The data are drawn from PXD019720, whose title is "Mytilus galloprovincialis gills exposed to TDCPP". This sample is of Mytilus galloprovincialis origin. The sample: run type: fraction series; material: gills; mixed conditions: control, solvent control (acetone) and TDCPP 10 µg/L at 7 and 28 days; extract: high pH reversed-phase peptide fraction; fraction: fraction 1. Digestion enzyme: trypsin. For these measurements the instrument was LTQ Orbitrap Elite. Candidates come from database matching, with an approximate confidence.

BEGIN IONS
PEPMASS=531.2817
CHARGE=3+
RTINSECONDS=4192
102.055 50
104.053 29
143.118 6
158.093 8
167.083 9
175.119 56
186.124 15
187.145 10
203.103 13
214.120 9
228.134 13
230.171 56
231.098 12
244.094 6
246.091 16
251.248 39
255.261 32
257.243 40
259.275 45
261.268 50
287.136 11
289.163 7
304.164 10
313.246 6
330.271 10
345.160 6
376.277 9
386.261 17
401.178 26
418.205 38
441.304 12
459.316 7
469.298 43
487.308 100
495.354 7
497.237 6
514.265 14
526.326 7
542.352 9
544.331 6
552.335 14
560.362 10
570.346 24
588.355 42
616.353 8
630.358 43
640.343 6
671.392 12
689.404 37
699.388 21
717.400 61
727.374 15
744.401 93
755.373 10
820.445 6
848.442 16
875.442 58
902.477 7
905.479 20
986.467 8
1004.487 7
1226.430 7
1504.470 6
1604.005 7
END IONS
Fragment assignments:
ion	m/z
a(1)	102.06
Imm-M	104.05
y(1)-NH3	158.09
y(1)	175.12
int. NV-CO	186.12
int. TE-CO	203.10
int. NV	214.12
int. LN	228.13
cleaved tag	230.17
int. TE	231.10
int. NE	244.09
int. MN	246.09
y(2)-NH3	287.14
y(2)	304.16
int. MNV	345.16
y(3)-NH3	401.18
y(3)	418.21
a(2)	459.32
b(2)-H2O	469.30
b(2)	487.31
y(4)-NH3	514.27
a(3)	560.36
b(3)-H2O	570.35
b(3)	588.36
y(5)	630.36
a(4)	689.40
b(4)-H2O	699.39
b(4)	717.40
y(6)-NH3	727.37
y(6)	744.40
a(5)	820.45
b(5)	848.44
y(7)	875.44
y(8)-H2O	986.47
y(8)	1004.49
Sequence: EK[TMT6plex]TEMNVLNER
Probability correct: 0.99
Chemical formula: C63[13C]4H115N18[15N]O23S | Monoisotopic mass: 1590.8238 Da | Error: -0.4 ppm | Matched intensity: 70% | Bonds covered: 8 of 10 | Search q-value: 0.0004 | Protein match: Uncharacterized protein (MGAL_10B077567, A0A8B6HIW0) | Location: 81-91 | Taxon: Mytilus galloprovincialis